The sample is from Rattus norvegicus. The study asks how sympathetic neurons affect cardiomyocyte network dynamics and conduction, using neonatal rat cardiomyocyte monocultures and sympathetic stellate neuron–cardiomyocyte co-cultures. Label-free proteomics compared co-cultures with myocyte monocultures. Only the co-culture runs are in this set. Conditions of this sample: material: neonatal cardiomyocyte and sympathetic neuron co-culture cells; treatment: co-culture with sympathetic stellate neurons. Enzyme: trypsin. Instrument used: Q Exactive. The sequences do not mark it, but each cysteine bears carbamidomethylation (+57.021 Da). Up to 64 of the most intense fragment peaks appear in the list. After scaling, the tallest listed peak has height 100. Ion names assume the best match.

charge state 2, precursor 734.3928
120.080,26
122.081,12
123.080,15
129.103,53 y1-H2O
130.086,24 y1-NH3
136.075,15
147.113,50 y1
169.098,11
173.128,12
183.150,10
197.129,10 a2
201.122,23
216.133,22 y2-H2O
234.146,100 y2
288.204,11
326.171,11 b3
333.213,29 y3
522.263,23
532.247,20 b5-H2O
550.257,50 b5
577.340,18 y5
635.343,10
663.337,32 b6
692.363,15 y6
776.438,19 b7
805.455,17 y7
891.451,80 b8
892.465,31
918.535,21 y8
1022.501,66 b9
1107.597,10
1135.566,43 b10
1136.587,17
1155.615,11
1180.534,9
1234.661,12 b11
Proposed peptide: [-17.0265]-QITSHLLDMLVSK
Confidence: very strong
Also possible: none
PTMs: cyclisation to pyroglutamate on the N-terminus
Elemental formula: C65H110N16O20S
Calculated monoisotopic mass: 1466.7803 Da
Organism: Rattus norvegicus